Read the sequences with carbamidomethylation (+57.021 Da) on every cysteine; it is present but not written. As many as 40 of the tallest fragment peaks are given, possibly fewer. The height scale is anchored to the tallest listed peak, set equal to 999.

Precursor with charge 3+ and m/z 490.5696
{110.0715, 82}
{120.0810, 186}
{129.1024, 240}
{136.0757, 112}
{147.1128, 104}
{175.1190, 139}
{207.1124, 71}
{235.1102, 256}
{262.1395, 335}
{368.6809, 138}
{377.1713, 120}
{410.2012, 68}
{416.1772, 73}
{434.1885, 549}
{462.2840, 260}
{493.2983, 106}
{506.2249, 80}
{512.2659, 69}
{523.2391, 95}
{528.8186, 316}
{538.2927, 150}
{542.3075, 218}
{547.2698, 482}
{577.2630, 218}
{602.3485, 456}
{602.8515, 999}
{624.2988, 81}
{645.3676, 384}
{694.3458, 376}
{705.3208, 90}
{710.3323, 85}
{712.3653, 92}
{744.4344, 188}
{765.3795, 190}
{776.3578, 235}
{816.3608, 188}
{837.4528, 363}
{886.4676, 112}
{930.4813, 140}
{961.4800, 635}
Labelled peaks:
120.0810 → imm. F
129.1024 → y1-H2O
147.1128 → y1
262.1395 → y2
377.1713 → y3
416.1772 → y4-H2O
434.1885 → y4
506.2249 → b4
547.2698 → y5
577.2630 → b5
694.3458 → y6
705.3208 → b6
712.3653 → b7-CH4SO
765.3795 → y7
776.3578 → b7
Suggested sequence: M(ox)KETAQAFIGN(deam)DK
How sure: almost certain
PTMs: oxidation on M1 and deamidation on N11; Theoretical neutral mass: 1468.6868 Da; Intensity explained: 37%; Bonds covered: 9 of 12; Precursor neutral mass: 1468.687 Da; Residues whose order the peaks leave open: M1-T4

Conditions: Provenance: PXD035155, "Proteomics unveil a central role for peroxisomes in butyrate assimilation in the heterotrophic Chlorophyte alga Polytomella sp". The sample derives from Polytomella sp. SAG 198.80. Recorded for this sample: strain: SAG 198.80; material: cells; medium: HBP medium with butyrate (1 gC/L); time: exponential growth phase. The protein sample was treated with trypsin for digestion. Mass spectrometer used: Q Exactive HF.